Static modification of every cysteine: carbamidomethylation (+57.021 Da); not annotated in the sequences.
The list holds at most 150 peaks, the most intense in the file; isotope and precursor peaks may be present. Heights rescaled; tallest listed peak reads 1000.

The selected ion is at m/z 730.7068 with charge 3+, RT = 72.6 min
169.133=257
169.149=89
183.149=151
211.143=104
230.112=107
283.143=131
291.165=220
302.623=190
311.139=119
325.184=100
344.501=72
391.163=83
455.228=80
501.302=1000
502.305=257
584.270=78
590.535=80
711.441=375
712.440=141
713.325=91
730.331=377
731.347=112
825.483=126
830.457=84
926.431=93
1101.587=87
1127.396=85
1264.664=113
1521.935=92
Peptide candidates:
- NGTSIEQPVYFENPIPLSGK 90%
PTMs: none
Mass error: -0.9 ppm
Intensity explained: 65%
Backbone bonds with an ion: 6 of 19
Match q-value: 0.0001
Source protein: Fatty acid synthase subunit beta (ASPBRDRAFT_194025, A0A1L9UV02)
Organism: Aspergillus brasiliensis
Measured neutral mass: 2189.099 Da
Order not fixed by the main ion series: N1-V9, F11-E12, P14-I15, P16-L17, S18-K20
Ion assignments:
internal-PI-CO 183.149
internal-PI 211.143
internal-YF-CO 283.143
y3 291.165
internal-YF 311.139
internal-QPV 325.184
internal-FEN 391.163
b5-H2O 455.228
y5 501.302
y5 isotope 502.305
b6-H2O 584.270
y7 711.441
y7 isotope 712.440
y8 825.483
y10 1101.587
y11 1264.664

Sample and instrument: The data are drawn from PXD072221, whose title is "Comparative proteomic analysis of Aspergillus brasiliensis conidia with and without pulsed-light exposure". Organism: Aspergillus brasiliensis CBS 101740. Experimental condition: strain: CBS 101740; material: conidia; treatment: untreated control; dose: 0 J/cm2. Digestion enzyme: trypsin. Analysis was carried out on Q Exactive HF.